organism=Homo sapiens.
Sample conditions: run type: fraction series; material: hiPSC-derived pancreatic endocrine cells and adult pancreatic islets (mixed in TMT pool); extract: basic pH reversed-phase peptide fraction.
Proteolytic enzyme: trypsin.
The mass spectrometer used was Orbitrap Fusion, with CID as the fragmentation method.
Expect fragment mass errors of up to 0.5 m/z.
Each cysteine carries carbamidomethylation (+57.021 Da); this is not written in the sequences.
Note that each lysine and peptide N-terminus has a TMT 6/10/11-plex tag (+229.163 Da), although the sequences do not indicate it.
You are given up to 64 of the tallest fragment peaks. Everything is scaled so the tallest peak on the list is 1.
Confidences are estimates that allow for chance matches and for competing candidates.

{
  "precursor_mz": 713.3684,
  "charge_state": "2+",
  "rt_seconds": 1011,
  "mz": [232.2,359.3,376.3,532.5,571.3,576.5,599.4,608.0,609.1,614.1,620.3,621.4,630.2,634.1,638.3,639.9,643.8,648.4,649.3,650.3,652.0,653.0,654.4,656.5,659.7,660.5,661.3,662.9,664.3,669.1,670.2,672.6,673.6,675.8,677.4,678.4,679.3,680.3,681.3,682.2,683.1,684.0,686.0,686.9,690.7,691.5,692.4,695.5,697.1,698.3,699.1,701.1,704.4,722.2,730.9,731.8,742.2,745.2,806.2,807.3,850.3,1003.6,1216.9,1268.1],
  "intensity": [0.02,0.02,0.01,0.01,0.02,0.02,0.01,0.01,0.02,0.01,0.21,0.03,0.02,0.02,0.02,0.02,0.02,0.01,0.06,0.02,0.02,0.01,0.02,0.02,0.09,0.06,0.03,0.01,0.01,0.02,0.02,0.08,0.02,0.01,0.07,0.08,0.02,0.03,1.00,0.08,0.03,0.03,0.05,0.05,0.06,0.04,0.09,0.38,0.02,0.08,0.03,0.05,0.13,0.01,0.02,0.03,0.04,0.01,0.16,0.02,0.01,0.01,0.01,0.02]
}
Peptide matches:
* EM[Oxidation]NTEAEK (prob. 0.70)
* NEM[Oxidation]TAEEK (prob. 0.20)
* something unlisted (prob. 0.10)
Another sequence also explains some of the peaks.
Measured neutral mass: 1424.722 Da
Assignments for the leading candidate: {"576.5": "y3", "620.3": "b3", "621.4": "b3 M+1", "806.2": "y5", "807.3": "y5 M+1"}